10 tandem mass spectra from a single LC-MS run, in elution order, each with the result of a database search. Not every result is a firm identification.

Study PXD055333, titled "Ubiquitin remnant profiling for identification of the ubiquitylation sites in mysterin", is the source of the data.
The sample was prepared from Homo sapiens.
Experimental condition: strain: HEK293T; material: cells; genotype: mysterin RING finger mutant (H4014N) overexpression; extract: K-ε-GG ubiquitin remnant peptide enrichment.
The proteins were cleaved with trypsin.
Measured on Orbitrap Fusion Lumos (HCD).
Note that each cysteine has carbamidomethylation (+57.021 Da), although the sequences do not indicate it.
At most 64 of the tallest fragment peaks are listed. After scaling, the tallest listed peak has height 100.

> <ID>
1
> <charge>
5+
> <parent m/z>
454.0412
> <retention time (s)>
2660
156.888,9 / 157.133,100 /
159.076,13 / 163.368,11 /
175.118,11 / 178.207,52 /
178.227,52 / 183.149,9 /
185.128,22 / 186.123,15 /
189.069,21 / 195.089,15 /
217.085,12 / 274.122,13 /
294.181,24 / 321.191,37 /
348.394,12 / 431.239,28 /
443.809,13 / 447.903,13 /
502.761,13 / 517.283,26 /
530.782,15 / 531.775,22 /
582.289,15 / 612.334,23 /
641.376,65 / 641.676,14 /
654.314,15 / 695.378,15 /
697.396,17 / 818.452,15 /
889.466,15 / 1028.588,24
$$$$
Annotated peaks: 294.181 y2 | 431.239 y3 | 641.376 y5 | 321.191 y5^2 | 1028.588 y9 | 185.128 b2 | 157.133 a2
Peptide: ALCTGEK(gg)GIGHTTGKPLHFK [0.85]
Calculated mass: 2265.1688 Da
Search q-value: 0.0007

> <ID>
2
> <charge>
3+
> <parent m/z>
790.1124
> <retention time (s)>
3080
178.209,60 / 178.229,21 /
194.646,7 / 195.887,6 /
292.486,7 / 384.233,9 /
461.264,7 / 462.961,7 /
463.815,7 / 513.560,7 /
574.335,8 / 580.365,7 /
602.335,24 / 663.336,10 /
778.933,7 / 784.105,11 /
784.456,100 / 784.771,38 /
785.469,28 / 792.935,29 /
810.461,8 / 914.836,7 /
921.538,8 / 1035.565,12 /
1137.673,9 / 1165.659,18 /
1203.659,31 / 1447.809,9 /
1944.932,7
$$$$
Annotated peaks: 574.335 y5 | 784.456 y7 | 921.538 y8 | 461.264 y8^2 | 1035.565 y9 | 1203.659 y11 | 602.335 y11^2 | 384.233 b3 | 580.365 b5 | 810.461 b7 | 1165.659 b9 | 1447.809 b12 | 792.935 b13^2 | 1137.673 a9 | 784.105 parent-18^3
Peptide: QVRPVTEK(gg)LPANHPLLTGQR [0.90]
Calculated mass: 2367.3135 Da
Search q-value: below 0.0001

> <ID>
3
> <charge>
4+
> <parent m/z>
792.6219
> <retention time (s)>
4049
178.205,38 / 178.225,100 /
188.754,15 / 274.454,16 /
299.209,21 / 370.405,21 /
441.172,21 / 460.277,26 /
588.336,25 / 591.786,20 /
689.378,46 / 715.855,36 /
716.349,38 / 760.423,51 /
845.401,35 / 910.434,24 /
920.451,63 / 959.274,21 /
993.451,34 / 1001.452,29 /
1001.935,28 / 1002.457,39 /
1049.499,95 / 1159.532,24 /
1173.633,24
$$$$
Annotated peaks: 460.277 y4 | 588.336 y5 | 689.378 y6 | 760.423 y7 | 920.451 y8 | 1049.499 y9 | 299.209 b3 | 715.855 b12^2 | 845.401 b14^2 | 1001.452 b17-18^2 | 1001.935 b17-17^2
Peptide: KAVIK(gg)NADMSEEMQQDSVECATQALEK [0.85]
Calculated mass: 3166.4581 Da
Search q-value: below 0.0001

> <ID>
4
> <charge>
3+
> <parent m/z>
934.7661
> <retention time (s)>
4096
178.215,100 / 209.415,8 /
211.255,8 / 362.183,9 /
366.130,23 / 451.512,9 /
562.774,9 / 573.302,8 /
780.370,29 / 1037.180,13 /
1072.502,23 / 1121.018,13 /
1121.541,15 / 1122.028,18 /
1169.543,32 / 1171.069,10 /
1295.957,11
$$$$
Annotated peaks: 1072.502 y17^2 | 1121.018 y18^2 | 1169.543 y19^2 | 366.130 b3
Peptide: SYDVPPPPMEPDHPFYSNISK(gg)DR [0.60]

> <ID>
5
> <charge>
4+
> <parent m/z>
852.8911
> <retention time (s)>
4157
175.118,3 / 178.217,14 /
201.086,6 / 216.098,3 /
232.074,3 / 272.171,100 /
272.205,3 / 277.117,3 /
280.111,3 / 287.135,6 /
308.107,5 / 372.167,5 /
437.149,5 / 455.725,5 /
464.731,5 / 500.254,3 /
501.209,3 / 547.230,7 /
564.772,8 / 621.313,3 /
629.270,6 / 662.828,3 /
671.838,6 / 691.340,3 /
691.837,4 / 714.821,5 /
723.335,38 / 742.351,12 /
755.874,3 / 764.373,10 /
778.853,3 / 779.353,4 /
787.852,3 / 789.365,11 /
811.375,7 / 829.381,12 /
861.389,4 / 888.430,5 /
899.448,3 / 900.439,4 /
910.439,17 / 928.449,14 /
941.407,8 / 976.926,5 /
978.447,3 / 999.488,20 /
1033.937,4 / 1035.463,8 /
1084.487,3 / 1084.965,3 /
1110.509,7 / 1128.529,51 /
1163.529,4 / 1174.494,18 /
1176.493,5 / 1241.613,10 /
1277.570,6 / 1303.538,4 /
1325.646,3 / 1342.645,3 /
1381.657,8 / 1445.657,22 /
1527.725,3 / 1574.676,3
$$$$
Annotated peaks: 175.118 y1 | 272.171 y2 | 547.230 y4 | 789.365 y5 | 888.430 y6 | 1035.463 y7 | 1163.529 y8 | 1277.570 y9 | 1445.657 y11 | 723.335 y11^2 | 787.852 y12^2 | 861.389 y13^2 | 941.407 y14^2 | 976.926 y15^2 | 1033.937 y16^2 | 372.167 b3 | 501.209 b4 | 629.270 b5 | 742.351 b6 | 829.381 b7 | 928.449 b8 | 464.731 b8^2 | 999.488 b9 | 500.254 b9^2 | 1128.529 b10 | 564.772 b10^2 | 1241.613 b11 | 621.313 b11^2 | 1342.645 b12 | 671.838 b12^2 | 1527.725 b14 | 764.373 b14^2 | 714.821 y11-17^2 | 778.853 y12-18^2 | 779.353 y12-17^2 | 1381.657 y23-18^2 | 811.375 b7-18 | 910.439 b8-18 | 455.725 b8-18^2 | 1110.509 b10-18 | 1325.646 b12-17 | 662.828 b12-18^2 | 755.874 b14-17^2 | 201.086 AE internal | 216.098 TN internal | 232.074 AC internal | 277.117 FE internal | 280.111 CF-28 internal | 287.135 TNA internal | 308.107 CF internal | 437.149 CFE internal
Peptide: AYHEQLSVAEITNACFEPANQM(ox)VK(gg)CDPR [0.99]
Calculated mass: 3407.5333 Da
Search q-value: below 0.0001

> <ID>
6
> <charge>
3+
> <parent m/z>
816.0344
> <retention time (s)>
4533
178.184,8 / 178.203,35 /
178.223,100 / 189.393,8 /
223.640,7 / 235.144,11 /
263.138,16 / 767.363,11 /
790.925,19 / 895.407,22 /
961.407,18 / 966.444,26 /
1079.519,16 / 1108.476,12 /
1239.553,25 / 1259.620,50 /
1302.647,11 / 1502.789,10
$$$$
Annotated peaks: 895.407 y6 | 966.444 y7 | 1079.519 y8 | 1239.553 y9 | 961.407 b7 | 1108.476 b8
Peptide: TK(gg)VDDCQFVCIAQQDYWR [0.90]
Calculated mass: 2445.0842 Da
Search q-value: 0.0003

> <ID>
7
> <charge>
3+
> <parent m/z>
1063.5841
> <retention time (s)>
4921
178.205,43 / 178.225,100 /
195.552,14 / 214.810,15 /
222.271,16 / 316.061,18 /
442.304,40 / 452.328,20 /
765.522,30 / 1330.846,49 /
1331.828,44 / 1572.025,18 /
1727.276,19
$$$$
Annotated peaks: 442.304 y4 | 765.522 y7 | 1330.846 y12
Peptide: EGSTQQLQTTSPK(gg)VMQPLVQQPILPVVK [0.60]

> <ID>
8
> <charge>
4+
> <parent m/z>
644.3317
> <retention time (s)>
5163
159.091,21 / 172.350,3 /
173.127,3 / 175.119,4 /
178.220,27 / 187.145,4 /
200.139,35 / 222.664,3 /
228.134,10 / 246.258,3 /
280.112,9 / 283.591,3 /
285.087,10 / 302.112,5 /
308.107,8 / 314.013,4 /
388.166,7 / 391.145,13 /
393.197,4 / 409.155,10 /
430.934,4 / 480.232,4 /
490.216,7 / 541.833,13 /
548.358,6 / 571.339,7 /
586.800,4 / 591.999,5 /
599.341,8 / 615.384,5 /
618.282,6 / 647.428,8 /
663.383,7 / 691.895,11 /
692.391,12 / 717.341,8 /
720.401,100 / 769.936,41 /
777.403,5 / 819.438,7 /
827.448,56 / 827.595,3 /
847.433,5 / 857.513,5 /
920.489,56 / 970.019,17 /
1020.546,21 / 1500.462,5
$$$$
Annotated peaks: 175.119 y1 | 571.339 y4 | 541.833 y7^2 | 599.341 y8^2 | 663.383 y9^2 | 691.895 y10^2 | 720.401 y11^2 | 769.936 y12^2 | 827.448 y13^2 | 920.489 y14^2 | 970.019 y15^2 | 1020.546 y16^2 | 228.134 b2 | 388.166 b3 | 618.282 b5-18 | 717.341 b6-18 | 200.139 a2 | 280.112 CF-28 internal | 302.112 WD internal | 308.107 CF internal | 391.145 CFT-18 internal | 409.155 CFT internal | 159.091 imm W | 692.391 y10^2 isotope
Peptide: NICFTVWDVGGQDK(gg)IRPLWR [0.99]
Calculated mass: 2573.2961 Da
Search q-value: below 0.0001

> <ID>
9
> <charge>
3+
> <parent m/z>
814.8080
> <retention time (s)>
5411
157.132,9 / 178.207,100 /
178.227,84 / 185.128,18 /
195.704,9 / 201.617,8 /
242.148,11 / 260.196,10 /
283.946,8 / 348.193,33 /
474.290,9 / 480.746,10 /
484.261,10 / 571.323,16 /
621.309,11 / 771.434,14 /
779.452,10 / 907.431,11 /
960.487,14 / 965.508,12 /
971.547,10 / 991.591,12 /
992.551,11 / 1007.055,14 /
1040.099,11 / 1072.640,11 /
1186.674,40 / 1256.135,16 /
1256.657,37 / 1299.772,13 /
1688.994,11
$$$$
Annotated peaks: 260.196 y2 | 1072.640 y10 | 1186.674 y11 | 1299.772 y12 | 991.591 y18^2 | 185.128 b2 | 348.193 b3 | 571.323 b6-18 | 157.132 a2
Peptide: ALYLGAK(gg)AIQLNSNSVQALLLK [0.90]
Calculated mass: 2441.4006 Da
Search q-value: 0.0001

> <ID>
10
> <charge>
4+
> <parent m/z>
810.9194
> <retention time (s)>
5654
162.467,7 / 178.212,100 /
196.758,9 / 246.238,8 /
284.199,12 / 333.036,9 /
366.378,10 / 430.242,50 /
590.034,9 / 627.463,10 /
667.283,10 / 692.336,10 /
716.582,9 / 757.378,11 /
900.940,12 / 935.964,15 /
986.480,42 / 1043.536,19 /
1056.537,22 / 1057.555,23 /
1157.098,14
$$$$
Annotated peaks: 430.242 y4 | 692.336 y6 | 986.480 y8 | 935.964 y15^2 | 284.199 b3 | 1057.555 b10
Peptide: LGLLDTQTSQVLTAVDKDNK(gg)FFFDPSAR [0.40]; or LGLLDTQTSQVLTAVDK(gg)DNKFFFDPSAR [0.20]
Same sequence; the site is what is uncertain.